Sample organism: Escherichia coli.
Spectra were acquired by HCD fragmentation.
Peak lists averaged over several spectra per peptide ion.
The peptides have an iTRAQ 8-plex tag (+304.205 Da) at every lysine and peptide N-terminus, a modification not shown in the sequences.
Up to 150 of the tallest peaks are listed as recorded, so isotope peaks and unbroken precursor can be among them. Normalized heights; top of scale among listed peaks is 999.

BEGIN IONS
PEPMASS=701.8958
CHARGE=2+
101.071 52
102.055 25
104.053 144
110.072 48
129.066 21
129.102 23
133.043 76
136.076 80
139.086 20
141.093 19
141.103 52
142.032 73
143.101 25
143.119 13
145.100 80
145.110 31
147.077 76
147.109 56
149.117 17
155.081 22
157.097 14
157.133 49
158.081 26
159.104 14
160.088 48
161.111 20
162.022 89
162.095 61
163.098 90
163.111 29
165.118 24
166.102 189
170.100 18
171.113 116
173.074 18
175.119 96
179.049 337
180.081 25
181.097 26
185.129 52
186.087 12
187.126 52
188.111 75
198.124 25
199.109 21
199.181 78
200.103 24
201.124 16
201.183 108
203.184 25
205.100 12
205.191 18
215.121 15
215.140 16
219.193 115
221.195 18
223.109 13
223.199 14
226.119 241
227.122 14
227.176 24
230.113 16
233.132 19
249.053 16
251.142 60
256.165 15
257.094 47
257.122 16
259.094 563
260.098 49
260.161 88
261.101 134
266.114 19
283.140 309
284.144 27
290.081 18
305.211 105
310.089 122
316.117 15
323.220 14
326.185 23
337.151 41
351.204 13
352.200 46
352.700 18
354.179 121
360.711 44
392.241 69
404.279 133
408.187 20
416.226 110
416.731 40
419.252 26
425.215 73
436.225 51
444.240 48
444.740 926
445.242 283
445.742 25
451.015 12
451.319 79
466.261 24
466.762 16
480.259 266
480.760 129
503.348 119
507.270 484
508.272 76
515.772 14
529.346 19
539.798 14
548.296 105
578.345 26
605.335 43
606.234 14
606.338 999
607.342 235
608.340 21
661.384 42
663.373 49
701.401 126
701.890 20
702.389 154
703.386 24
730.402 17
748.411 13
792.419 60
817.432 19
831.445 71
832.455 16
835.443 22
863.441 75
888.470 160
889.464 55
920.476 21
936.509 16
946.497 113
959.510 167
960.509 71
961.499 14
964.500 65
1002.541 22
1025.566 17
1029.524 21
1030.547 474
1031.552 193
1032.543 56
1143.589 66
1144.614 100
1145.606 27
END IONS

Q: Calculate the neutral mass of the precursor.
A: By the relation M = (m/z − 1.00728) × 2, M is 1401.777 Da.

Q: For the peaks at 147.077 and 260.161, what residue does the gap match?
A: The residue mass of leucine or isoleucine (L/I) is 113.084, which matches the gap of 113.084.

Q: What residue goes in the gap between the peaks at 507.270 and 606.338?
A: They sit 99.068 apart, and that matches valine (V) (residue mass 99.068).

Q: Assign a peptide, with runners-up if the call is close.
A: SDVPQGAAILGA
Assignment confidence: 99%

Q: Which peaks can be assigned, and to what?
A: 101.07 Imm-Q; 129.07 y2-H2O; 147.08 y2; 200.10 internal GAA; 256.17 internal AAI; 257.12 internal QGA; 260.16 y3; 283.14 internal PQG; 284.14 internal PQG 13C; 305.21 whole tag; 354.18 internal PQGA; 392.24 b1; 425.22 internal PQGAA; 507.27 b2; 508.27 b2 13C; 578.35 a3; 606.34 b3; 607.34 b3 13C; 608.34 b3 13C2; 701.89 parent++; 831.45 b5; 832.46 b5 13C; 888.47 b6; 889.46 b6 13C; 959.51 b7; 960.51 b7 13C; 961.50 b7 13C2; 1002.54 a8; 1030.55 b8; 1031.55 b8 13C; 1032.54 b8 13C2

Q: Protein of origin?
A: Fructose-bisphosphate aldolase class 2 (fbaA, P0AB71), residues 76 to 87.

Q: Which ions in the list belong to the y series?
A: y2 and y3.

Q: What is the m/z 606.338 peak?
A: The peak at m/z 606.338 is b3: the first 3 residues (SDV), charge 1+.